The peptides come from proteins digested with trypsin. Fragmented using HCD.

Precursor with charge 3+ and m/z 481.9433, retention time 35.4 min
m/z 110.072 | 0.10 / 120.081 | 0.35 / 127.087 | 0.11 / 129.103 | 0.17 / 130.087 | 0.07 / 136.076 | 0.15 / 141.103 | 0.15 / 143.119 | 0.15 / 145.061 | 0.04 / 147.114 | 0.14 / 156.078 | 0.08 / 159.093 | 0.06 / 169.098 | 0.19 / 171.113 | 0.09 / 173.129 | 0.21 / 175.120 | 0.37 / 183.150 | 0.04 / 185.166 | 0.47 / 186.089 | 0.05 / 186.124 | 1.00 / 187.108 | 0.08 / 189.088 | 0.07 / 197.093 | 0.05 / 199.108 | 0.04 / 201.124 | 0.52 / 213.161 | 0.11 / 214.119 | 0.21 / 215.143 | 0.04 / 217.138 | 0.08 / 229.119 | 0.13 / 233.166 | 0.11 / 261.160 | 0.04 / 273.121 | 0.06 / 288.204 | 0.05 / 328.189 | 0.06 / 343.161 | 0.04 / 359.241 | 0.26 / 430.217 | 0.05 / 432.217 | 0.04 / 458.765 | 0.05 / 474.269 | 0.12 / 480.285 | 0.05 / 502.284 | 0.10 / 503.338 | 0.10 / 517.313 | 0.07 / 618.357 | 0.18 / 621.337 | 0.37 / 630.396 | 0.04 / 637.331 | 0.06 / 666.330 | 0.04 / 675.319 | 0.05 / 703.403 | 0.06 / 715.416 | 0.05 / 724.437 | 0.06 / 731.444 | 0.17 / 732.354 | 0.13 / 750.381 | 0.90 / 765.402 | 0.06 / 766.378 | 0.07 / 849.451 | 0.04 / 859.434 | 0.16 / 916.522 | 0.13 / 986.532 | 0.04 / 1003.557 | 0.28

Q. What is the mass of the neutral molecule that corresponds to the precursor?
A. That works out to 1442.808 Da: (m/z − 1.00728) × 3.

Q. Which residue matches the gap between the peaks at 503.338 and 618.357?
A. The observed gap, 115.019, agrees with the residue mass of aspartate (D), 115.027.

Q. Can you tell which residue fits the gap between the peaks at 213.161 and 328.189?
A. Measured gap 115.028 versus residue mass 115.027: a match to aspartate (D).

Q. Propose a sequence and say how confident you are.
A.
#1 LVDISGQLDTVKR: 0.99

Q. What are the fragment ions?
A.
- 175.120: y1
- 503.338: y4
- 618.357: y5
- 731.444: y6
- 916.522: y8
- 458.765: y8 2+
- 1003.557: y9
- 502.284: y9 2+
- 213.161: b2
- 328.189: b3
- 986.532: y9-NH3
- 185.166: a2
- 273.121: SGQ internal
Probably mixed in: NVEFDALR (2+), giving b2 214.119, y2 288.204, b3 343.161, y3 359.241, y4 474.269, y5 621.337, y6 750.381, y7 849.451